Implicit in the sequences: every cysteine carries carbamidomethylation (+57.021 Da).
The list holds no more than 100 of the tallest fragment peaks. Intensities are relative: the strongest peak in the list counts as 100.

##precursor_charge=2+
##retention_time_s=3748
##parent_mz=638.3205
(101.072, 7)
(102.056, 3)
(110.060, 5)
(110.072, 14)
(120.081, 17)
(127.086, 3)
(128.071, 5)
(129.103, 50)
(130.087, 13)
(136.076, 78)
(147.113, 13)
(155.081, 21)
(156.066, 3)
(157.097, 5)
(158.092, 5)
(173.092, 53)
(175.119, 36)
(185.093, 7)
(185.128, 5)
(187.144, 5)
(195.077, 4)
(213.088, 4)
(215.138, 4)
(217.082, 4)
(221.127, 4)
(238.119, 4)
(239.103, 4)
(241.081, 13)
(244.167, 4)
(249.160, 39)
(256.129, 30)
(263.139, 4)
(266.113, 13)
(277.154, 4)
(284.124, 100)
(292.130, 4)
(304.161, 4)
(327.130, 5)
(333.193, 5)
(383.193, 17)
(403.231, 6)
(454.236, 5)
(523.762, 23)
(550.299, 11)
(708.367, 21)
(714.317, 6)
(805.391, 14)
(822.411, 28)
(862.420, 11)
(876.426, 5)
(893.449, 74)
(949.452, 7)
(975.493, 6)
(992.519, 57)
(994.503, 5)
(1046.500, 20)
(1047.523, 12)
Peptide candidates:
- [+26.0157]-EQVANSAFVER (confidence 0.90)
Bond coverage: 9 of 10 | Observed mass: 1274.626 Da
Assignments: Imm-Q = 101.072, Imm-E = 102.056, Imm-F = 120.081, a1 = 128.071, b1 = 156.066, y1-NH3 = 158.092, y1 = 175.119, a2 = 256.129, b2-H2O = 266.113, b2 = 284.124, y2 = 304.161, b3 = 383.193, y3 = 403.231, y4 = 550.299, y6 = 708.367, y7-NH3 = 805.391, y7 = 822.411, y8-NH3 = 876.426, y8 = 893.449, y9-NH3 = 975.493, y9 = 992.519

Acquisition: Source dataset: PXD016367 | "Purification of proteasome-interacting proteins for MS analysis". The specimen is from Homo sapiens. Conditions of this sample: strain: HCT116; material: cells; genotype: PSMD6-EGFP-3xFLAG knock-in (homozygous); treatment: formaldehyde cross-linking 0.2%; extract: anti-FLAG pull-down, FLAG peptide elution. Proteins were digested with trypsin. The instrument was Q Exactive, and the fragmentation method was HCD.